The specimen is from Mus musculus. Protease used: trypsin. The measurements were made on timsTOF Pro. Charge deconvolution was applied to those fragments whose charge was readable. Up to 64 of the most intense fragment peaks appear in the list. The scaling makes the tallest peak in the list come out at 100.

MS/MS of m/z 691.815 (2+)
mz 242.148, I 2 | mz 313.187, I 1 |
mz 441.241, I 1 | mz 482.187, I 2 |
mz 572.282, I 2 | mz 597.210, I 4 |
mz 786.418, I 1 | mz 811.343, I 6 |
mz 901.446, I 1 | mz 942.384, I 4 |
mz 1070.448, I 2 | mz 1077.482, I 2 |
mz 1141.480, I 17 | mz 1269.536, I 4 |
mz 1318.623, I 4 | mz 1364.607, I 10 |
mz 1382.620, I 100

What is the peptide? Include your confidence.
LQAQMK[hydroxyisobutyryl]DC[Carbamidomethyl]M[Oxidation]R
Match probability: 90%

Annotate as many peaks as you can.
b2 242.148 | b3 313.187 | b4 441.241 | y3 482.187 | b5 572.282 | y4 597.210 | b6 786.418 | y5 811.343 | b7 901.446 | y6 942.384 | y7 1070.448 | y8-CH4SO 1077.482 | y8 1141.480 | y9 1269.536 | p 1382.620